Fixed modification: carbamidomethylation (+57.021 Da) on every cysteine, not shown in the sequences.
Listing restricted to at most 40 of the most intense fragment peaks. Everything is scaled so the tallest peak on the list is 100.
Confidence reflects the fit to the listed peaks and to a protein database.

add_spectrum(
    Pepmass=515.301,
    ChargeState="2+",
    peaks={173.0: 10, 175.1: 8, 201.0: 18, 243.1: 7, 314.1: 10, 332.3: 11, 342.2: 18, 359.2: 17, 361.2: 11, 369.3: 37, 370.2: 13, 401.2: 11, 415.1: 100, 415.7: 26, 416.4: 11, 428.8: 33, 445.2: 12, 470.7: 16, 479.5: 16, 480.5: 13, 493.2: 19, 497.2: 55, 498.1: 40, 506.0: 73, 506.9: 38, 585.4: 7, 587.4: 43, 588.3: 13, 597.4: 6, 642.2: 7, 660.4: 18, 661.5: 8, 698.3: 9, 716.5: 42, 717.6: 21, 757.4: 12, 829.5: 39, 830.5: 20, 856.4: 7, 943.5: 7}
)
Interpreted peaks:
a2+ 173.0
b2+ 201.0
b3+ 314.1
y3+ 332.3
y8++ 415.7
y4+ 445.2
prec-H2O++ 506.0
b6+ 585.4
y6+ 587.4
y6+ M+1 588.3
b7+ 698.3
y7+ 716.5
y7+ M+1 717.6
y8+ 829.5
y8+ M+1 830.5
Leading candidate: AELEAALGKK
Chance of being right: 0.99
Cleavages seen: 5 of 9
Protein match: Vacuolar ATPase assembly protein VMA12 (VMA12, Q8N511)
Location: 32-41
Precursor neutral mass: 1028.587 Da
Residues whose order the peaks leave open: A1-E2, G8-K10

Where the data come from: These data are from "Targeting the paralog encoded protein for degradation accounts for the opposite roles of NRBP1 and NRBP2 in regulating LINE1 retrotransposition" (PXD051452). The specimen is from Homo sapiens. Conditions of this sample: strain: MCF-7; material: cells; extract: immunoprecipitate, in-gel trypsin digest. The proteins underwent trypsin digestion. Fragment m/z values are accurate only to about 0.5.